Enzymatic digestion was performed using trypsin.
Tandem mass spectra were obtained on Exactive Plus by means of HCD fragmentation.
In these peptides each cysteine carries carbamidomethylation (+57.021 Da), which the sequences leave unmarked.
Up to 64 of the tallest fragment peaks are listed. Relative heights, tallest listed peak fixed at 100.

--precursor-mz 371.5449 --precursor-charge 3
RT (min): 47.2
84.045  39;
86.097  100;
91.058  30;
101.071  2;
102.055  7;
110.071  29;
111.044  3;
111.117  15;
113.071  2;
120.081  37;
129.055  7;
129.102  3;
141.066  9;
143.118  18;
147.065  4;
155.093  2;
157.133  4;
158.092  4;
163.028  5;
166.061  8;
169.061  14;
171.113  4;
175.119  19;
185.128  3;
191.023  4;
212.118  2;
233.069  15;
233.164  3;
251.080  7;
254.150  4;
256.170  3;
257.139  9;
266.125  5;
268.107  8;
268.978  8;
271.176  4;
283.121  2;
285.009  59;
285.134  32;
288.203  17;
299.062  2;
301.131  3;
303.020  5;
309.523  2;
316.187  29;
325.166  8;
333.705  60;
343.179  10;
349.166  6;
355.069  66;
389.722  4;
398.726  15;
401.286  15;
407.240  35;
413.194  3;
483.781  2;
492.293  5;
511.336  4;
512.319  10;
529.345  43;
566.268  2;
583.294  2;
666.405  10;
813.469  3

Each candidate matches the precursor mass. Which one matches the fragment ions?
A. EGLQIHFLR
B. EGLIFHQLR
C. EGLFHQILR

Best fit: C

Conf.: 99%
Peak assignments: {"86.097": "imm(L/I)", "333.705": "y5++", "529.345": "y4+", "84.045": "imm(E-H2O)", "120.081": "imm(F)", "407.240": "y6++", "285.134": "int. FH", "110.071": "imm(H)", "175.119": "y1+", "143.118": "int. GL-CO", "288.203": "y2+", "398.726": "y6-NH3++", "401.286": "y3+", "169.061": "b2-H2O+", "512.319": "y4-NH3+", "666.405": "y5+", "257.139": "int. FH-CO", "102.055": "a1+", "492.293": "y8++", "266.125": "int. HQ", "158.092": "y1-NH3+", "271.176": "y2-NH3+", "511.336": "y4-H2O+", "171.113": "int. GL", "413.194": "int. FHQ", "813.469": "y6+", "483.781": "y8-NH3++", "566.268": "b5-H2O+", "101.071": "imm(Q)", "309.523": "y7+++"}